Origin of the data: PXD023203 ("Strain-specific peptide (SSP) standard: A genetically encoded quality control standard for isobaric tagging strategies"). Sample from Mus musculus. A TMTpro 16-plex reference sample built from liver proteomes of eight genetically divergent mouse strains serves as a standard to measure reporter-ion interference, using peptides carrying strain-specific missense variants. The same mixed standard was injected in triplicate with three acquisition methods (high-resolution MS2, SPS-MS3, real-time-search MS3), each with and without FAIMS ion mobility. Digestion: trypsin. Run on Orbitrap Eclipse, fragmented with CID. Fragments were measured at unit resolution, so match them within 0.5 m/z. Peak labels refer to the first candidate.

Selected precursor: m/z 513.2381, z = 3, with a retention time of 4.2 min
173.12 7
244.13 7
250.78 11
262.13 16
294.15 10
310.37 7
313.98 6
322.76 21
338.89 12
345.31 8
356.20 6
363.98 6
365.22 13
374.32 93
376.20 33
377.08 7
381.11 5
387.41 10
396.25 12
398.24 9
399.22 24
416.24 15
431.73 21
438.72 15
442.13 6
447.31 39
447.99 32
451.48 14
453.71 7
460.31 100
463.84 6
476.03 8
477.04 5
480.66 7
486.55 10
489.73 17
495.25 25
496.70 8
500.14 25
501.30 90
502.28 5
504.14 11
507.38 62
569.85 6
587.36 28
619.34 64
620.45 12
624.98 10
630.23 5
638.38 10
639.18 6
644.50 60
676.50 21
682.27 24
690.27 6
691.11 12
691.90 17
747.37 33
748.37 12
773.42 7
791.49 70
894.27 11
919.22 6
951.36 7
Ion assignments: 262.13 [y(2)], 399.22 [y(3)], 500.14 [y(4)], 250.78 [y(4)^2+], 587.36 [y(5)], 294.15 [y(5)^2+], 644.50 [y(6)], 322.76 [y(6)^2+], 747.37 [y(7)], 374.32 [y(7)^2+], 431.73 [y(8)^2+], 460.31 [y(9)^2+], 376.20 [b(1)], 447.31 [b(2)], 619.34 [b(4)], 676.50 [b(5)], 338.89 [b(5)^2+], 791.49 [b(6)], 396.25 [b(6)^2+], 894.27 [b(7)], 447.99 [b(7)^2+], 951.36 [b(8)], 682.27 [b(12)^2+], 773.42 [b(6)-18], 387.41 [b(6)-18^2+], 438.72 [b(7)-18^2+], 507.38 [parent-18^3+], 377.08 [b(1) isotope], 620.45 [b(4) isotope], 748.37 [y(7) isotope]
Peptide call: (+304.21)-AAGDGDCGSTHSR
Confidence in the match: 0.99
Also possible: none
Modifications: a TMTpro tag on the N-terminus
Molecular formula: C53[13C]7H97N19[15N]2O24S
Precursor mass error: +0.9 ppm
Intensity explained: 70%
Protein's organism: Mus musculus
Measured neutral mass: 1536.692 Da